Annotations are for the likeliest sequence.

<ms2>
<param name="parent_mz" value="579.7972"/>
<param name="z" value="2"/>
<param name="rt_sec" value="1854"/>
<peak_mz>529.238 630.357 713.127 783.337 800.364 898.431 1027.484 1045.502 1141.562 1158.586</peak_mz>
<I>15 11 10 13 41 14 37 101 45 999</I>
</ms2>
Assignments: 630.357 y5 | 529.238 b4 | 800.364 b6 +RD | 1027.484 b8 +VQ | 783.337 b6-NH3 | 1158.586 precursor
Potential peptides:
1. REQDRDVQL - fairly high, 90%
Mods: none | Formula: C46H79N17O18 | Mass error: +0.8 ppm | Explained intensity: 87% | Backbone bonds with an ion: 3 of 8 | Neutral mass: 1157.580 Da

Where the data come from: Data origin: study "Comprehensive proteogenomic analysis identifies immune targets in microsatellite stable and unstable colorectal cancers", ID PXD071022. organism=Homo sapiens. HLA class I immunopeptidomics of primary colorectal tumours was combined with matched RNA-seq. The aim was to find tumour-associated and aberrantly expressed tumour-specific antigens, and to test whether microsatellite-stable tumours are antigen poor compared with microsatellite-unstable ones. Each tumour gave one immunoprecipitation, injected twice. Sample conditions: material: primary tumor tissue (large intestine); clinical group: colorectal adenocarcinoma; extract: HLA class I peptides (W6/32 immunoprecipitation). There was no protease digestion in this experiment. Source instrument: Orbitrap Ascend.